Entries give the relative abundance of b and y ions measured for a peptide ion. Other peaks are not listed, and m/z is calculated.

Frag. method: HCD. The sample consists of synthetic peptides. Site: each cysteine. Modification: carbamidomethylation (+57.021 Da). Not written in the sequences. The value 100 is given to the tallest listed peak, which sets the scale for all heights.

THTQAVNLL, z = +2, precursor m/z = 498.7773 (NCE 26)
132.102/19 [y1];
239.114/6 [b2];
245.186/20 [y2];
270.132/3 [b5^2+];
319.666/14 [b6^2+];
340.162/2 [b3];
359.229/4 [y3];
376.688/17 [b7^2+];
433.230/18 [b8^2+];
468.220/6 [b4];
539.257/36 [b5];
638.326/34 [b6];
752.369/100 [b7];
865.453/25 [b8]

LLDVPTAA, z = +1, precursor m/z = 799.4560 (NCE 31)
161.092/3 [y2];
227.175/15 [b2];
262.140/9 [y3];
342.202/70 [b3];
359.193/100 [y4];
441.271/4 [b4];
458.261/4 [y5];
538.324/1 [b5]

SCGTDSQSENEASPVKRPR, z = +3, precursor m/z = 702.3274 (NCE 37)
175.119/5 [y1];
248.070/26 [b2];
272.172/10 [y2];
305.091/6 [b3];
376.748/7 [y6^2+];
420.264/6 [y7^2+];
455.783/6 [y8^2+];
521.166/2 [b5];
577.325/12 [y10^2+];
641.847/5 [y11^2+];
685.363/29 [y12^2+];
749.392/11 [y13^2+];
752.489/8 [y6];
792.908/59 [y14^2+];
839.521/2 [y7];
850.422/31 [y15^2+];
900.945/19 [y16^2+];
910.558/3 [y8];
929.456/100 [y17^2+]

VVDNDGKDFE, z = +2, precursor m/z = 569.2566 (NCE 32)
148.060/50 [y1];
199.144/50 [b2];
295.129/4 [y2];
314.171/10 [b3];
538.251/15 [y4];
543.241/4 [b5];
595.272/30 [y5];
710.299/29 [y6];
824.342/31 [y7];
843.384/9 [b8];
939.369/100 [y8];
1038.438/21 [y9]

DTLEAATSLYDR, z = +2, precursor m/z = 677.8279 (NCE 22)
175.119/5 [y1];
217.082/18 [b2];
290.146/10 [y2];
330.166/15 [b3];
453.209/20 [y3];
459.209/38 [b4];
513.249/5 [y9^2+];
530.246/30 [b5];
566.293/18 [y4];
569.791/30 [y10^2+];
601.283/27 [b6];
653.325/45 [y5];
702.330/12 [b7];
754.373/77 [y6];
825.410/80 [y7];
896.447/100 [y8];
1025.490/62 [y9];
1138.574/12 [y10]

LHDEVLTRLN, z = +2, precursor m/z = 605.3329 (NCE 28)
133.061/10 [y1];
246.145/3 [y2];
251.150/87 [b2];
366.177/19 [b3];
402.246/5 [y3];
482.764/17 [b8^2+];
495.220/11 [b4];
503.294/12 [y4];
539.306/26 [b9^2+];
548.791/100 [y9^2+];
594.288/17 [b5];
616.378/28 [y5];
707.372/6 [b6];
715.446/15 [y6];
808.420/2 [b7];
844.489/22 [y7];
959.516/94 [y8];
964.521/2 [b8]

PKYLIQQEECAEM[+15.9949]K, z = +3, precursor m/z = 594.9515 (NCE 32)
147.113/23 [y1];
212.099/4 [y3^2+];
226.155/52 [b2];
294.148/69 [y2];
308.197/11 [b5^2+];
327.633/14 [y5^2+];
372.226/17 [b6^2+];
389.218/52 [b3];
423.191/26 [y3];
436.255/3 [b7^2+];
494.228/63 [y4];
500.777/5 [b8^2+];
502.302/83 [b4];
615.386/57 [b5];
654.259/100 [y5];
743.445/37 [b6];
783.301/97 [y6];
871.504/10 [b7];
912.344/81 [y7];
1000.546/4 [b8];
1040.402/42 [y8];
1168.461/4 [y9]